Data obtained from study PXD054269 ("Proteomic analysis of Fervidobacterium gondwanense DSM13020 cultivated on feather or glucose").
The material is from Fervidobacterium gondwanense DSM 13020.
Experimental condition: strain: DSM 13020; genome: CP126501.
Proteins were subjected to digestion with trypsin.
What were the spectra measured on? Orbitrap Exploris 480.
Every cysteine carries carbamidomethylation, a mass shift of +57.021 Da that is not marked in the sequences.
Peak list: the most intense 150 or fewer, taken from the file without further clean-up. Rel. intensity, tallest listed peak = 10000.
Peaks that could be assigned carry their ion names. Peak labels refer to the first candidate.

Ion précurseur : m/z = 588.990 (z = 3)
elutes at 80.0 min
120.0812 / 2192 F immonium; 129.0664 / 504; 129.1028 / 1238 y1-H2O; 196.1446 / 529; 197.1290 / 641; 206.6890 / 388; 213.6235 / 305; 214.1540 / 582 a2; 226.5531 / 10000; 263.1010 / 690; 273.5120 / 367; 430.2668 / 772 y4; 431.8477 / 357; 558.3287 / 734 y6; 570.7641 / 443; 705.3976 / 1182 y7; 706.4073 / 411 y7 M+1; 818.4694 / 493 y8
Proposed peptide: QIFDVTDKLFGAPSVK
P(correct): 90%
Alternatives: nothing close
Modifications: none; Monoisotopic mass: 1763.9458 Da; Organism: Fervidobacterium gondwanense; Precursor neutral mass: 1763.948 Da